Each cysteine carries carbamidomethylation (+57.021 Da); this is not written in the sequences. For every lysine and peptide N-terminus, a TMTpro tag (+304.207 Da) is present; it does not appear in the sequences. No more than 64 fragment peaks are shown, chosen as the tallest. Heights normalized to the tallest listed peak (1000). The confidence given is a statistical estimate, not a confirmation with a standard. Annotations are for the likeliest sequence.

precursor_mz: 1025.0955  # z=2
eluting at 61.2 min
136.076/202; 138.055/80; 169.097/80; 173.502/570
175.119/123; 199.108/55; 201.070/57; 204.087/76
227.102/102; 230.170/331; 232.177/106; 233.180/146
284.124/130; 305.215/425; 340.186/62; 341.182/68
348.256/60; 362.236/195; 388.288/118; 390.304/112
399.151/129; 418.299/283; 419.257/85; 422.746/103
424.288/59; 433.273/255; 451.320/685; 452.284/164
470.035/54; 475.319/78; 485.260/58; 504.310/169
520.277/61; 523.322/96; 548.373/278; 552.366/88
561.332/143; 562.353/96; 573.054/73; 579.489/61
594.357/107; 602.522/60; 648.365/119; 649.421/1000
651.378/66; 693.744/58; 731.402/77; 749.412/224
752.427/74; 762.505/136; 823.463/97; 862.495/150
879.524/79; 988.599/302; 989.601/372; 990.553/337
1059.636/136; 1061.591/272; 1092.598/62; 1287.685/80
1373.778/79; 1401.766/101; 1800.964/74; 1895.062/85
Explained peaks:
- 649.421: y3
- 451.320: y1
- 305.215: intact tag
- 989.601: y6 iso1
- 990.553: b8
- 988.599: y6
- 1061.591: b9
- 433.273: b2
- 749.412: b6
- 362.236: b1
- 504.310: b3
- 862.495: b7
- 561.332: b4
- 1059.636: y7
- 762.505: y4
- 648.365: b5
- 594.357: y8++
- 227.102: int. PE
- 552.366: y2
- 169.097: int. AP
- 1287.685: b11
- 731.402: b6-H2O
- 340.186: int. PEL
- 199.108: int. PT
Best candidate: GAAGSTLQAPELPTK
Probability: 99%
Modifications: only the fixed ones | Theoretical neutral mass: 2048.1763 Da | Intensity explained: 54% | Backbone bonds with an ion: 13 of 14 | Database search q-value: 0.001 | Observed mass: 2048.176 Da

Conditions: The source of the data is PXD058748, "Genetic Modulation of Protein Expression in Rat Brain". Taxonomy: Rattus norvegicus. Conditions of this sample: material: whole brain. Peptides were generated by digestion with trypsin. For these measurements the instrument was Orbitrap Fusion and fragmentation was done by HCD.